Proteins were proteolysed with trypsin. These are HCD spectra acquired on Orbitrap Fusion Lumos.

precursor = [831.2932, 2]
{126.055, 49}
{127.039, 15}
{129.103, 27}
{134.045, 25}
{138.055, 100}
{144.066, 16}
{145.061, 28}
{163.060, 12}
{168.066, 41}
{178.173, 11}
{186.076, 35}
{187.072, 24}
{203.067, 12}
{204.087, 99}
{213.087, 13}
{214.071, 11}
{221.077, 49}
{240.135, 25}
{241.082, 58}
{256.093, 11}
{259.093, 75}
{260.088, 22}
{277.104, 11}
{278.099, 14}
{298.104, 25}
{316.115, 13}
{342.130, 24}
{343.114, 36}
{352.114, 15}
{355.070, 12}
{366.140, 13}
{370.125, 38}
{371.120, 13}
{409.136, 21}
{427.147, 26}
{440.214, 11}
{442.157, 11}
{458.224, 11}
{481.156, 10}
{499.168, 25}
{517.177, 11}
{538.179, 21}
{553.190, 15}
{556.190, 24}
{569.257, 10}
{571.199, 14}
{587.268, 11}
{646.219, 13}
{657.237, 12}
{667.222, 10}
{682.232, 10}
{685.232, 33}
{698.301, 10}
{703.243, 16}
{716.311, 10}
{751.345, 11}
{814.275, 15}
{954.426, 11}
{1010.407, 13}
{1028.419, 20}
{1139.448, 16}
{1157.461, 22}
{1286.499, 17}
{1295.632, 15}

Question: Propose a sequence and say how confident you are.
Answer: EKAEEEGGS[Phospho]EEEGSD
ID confidence: secure, 99%
Other contenders: none in contention

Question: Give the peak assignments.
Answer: 134.05 (y1), 203.07 (y2-H2O), 221.08 (y2), 240.14 (b2-H2O), 260.09 (y3-H2O), 278.10 (y3), 440.21 (b4-H2O), 458.22 (b4), 569.26 (b5-H2O), 587.27 (b5), 698.30 (b6-H2O), 716.31 (b6), 1028.42 (b10-H3PO4), 1157.46 (b11-H3PO4), 1286.50 (b12-H3PO4)

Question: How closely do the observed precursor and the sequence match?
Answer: +5.6 ppm, based on a calculated m/z of 831.2885.

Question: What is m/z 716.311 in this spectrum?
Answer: That peak, m/z 716.311, is b6: the first 6 residues (EKAEEE), charge 1+.